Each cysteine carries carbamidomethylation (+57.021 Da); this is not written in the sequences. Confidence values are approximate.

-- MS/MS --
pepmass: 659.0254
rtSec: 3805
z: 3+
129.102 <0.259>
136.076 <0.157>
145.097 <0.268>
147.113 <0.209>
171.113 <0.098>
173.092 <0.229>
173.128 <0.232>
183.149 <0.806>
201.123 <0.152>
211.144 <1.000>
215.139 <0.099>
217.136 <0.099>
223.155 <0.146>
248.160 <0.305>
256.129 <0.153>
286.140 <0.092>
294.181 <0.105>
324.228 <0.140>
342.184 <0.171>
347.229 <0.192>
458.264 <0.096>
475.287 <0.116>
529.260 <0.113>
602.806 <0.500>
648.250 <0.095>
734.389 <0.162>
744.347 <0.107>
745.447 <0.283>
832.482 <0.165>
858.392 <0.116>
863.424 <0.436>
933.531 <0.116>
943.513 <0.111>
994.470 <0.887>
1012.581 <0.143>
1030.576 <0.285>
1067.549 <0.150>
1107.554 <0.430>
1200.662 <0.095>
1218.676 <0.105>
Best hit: TATVSSPLTSPTSPSTLSLK (90%)
Mods: none; Chemical formula: C85H147N21O32; Calculated mass: 1974.0521 Da; Precursor error: +1.1 ppm; Matched intensity: 30%; Protein match: Bridging integrator 2 (BIN2, Q9UBW5)
Peak annotations:
129.102  y1-H2O+
145.097  a2+
147.113  y1+
173.092  b2+
256.129  b3-H2O+
286.140  int. TSP
347.229  y3+
458.264  y9-H2O++
529.260  b6-H2O+
745.447  y7+
832.482  y8+
933.531  y9+
1012.581  y10-H2O+
1030.576  y10+
1200.662  y12-H2O+
1218.676  y12+
Another precursor seems to contribute: LPLMECVQVTK, charge 2, m/z 659.35; its peaks: b2+ 211.144, y2+ 248.160, b3+ 324.228, y4+ 475.287, y6+ 734.389, b6+ 744.347, y8+ 994.470, y9+ 1107.554

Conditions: The biological source of the sample is Homo sapiens. Recorded for this sample: clinical group: histologically normal; time: adult; material: CD8+ T cells; extract: SDS-PAGE gel protein fractionation; method: gel fractionation, LTQ Orbitrap Elite; fraction: 10. Digest: trypsin. The peptide ions were fragmented by HCD.